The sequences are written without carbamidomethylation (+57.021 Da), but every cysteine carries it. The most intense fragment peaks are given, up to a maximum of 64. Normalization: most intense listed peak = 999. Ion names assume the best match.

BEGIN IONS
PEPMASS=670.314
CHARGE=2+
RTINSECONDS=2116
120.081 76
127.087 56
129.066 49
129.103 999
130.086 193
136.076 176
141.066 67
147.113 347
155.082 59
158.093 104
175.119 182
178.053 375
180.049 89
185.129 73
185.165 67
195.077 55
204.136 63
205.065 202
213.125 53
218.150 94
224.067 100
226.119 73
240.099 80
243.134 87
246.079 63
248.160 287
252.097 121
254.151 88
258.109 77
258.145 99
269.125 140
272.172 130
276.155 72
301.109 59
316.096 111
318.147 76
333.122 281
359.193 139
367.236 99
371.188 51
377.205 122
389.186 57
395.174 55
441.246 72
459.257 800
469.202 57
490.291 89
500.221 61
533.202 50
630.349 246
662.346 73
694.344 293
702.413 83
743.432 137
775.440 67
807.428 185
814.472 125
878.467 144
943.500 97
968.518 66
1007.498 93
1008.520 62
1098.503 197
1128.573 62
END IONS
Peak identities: 147.113 [y(1) +K], 248.160 [y(2) +T], 377.205 [y(3) +E], 490.291 [y(4) +I], 694.344 [y(6) +GM[Oxidation]], 807.428 [y(7) +L], 878.467 [y(8) +A], 1007.498 [y(9) +E], 205.065 [b(2) +M[Oxidation]G], 333.122 [b(3) +Q], 533.202 [b(5) +EA], 129.103 [y(1)-18], 130.086 [y(1)-17], 359.193 [y(3)-18], 630.349 [y(6)-64], 743.432 [y(7)-64], 814.472 [y(8)-64], 141.066 [b(2)-64], 269.125 [b(3)-64], 316.096 [b(3)-17], 469.202 [b(5)-64], 318.147 [int(LGM[Oxidation])], 389.186 [int(ALGM[Oxidation])]
Candidate sequences:
1) M[Oxidation]GQEALGM[Oxidation]IETK [99%]
Modified residues: oxidation on M1 and oxidation on M8 | Theoretical neutral mass: 1338.6159 Da | Explained intensity: 50% | Measured neutral mass: 1338.613 Da

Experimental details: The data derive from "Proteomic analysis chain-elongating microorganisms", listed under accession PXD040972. Recorded for this sample: organism: Clostridium kluyveri-dominated enrichment culture; material: cell pellet; medium: mineral medium. Digestion was done with trypsin. The spectra come from Q Exactive, and fragmentation was by HCD.